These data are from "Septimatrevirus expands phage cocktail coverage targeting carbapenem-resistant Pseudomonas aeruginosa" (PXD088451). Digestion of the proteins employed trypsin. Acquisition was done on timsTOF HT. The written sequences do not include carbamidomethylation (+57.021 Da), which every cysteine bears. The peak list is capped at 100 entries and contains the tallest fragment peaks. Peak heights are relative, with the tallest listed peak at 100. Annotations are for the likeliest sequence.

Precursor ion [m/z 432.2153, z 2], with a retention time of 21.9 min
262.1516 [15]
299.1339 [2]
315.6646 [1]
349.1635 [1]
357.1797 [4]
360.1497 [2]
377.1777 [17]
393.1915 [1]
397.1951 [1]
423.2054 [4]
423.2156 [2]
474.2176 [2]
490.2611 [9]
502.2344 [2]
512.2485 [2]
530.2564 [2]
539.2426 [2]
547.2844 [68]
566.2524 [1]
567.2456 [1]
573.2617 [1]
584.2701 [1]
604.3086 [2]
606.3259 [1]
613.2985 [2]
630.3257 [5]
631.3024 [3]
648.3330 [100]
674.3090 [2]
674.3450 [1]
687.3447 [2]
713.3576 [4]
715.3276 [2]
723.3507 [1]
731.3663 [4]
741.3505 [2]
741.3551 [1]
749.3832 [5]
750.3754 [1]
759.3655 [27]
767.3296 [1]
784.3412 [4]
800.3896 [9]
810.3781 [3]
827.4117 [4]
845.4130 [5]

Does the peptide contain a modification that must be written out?
No, none.

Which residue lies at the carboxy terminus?
Arginine, R.

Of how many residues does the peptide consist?
8 amino acid residues.

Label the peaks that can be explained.
262.1516 y2 +SR | 377.1777 y3 +D | 490.2611 y4 +L | 547.2844 y5 +G | 648.3330 y6 +T | 749.3832 y7 +T | 360.1497 y3-17 | 530.2564 y5-17 | 630.3257 y6-18 | 631.3024 y6-17 | 315.6646 y6-18(2+) | 731.3663 y7-18 | 299.1339 b3-18 | 584.2701 b6-18 | 423.2054 precursor-18(2+)

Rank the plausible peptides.
NTTGLDSR
Conf.: 99%

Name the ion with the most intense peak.
The ion y6 gives the peak at m/z 648.3330; it corresponds to the last 6 residues (TGLDSR), charge 1+.

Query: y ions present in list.
y2, y3, y4, y5, y6 and y7.

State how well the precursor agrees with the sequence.
The calculated m/z equals 432.2145; accordingly, the error equals +1.8 ppm.